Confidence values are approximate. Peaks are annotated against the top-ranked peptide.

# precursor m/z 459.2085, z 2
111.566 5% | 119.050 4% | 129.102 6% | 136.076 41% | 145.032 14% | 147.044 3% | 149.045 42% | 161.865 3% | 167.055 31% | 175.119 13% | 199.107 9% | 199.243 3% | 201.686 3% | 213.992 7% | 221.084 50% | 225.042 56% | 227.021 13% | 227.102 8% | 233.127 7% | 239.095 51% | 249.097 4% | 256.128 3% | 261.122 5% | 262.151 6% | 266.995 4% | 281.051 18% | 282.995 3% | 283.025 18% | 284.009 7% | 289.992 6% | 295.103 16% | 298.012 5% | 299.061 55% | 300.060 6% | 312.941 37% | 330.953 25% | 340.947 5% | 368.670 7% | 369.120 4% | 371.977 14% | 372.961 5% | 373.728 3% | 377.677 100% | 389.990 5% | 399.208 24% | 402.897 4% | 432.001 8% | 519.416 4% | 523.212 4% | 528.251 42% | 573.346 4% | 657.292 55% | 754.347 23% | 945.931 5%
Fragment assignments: 136.08 is Imm-Y; 175.12 is y1+; 233.13 is a2+; 261.12 is b2+; 262.15 is y2+; 368.67 is y6-H2O++; 377.68 is y6++; 399.21 is y3+; 528.25 is y4+; 657.29 is y5+; 754.35 is y6+
Putative peptide: YPEEHSR [0.99]
Modifications: none; Molecular formula: C39H56N12O14; Calculated mass: 916.4039 Da; Bonds covered: 6 of 6; Species: Homo sapiens; Precursor neutral mass: 916.402 Da; Residues whose order the peaks leave open: none

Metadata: Sample origin: Homo sapiens. Peptides were fragmented with HCD.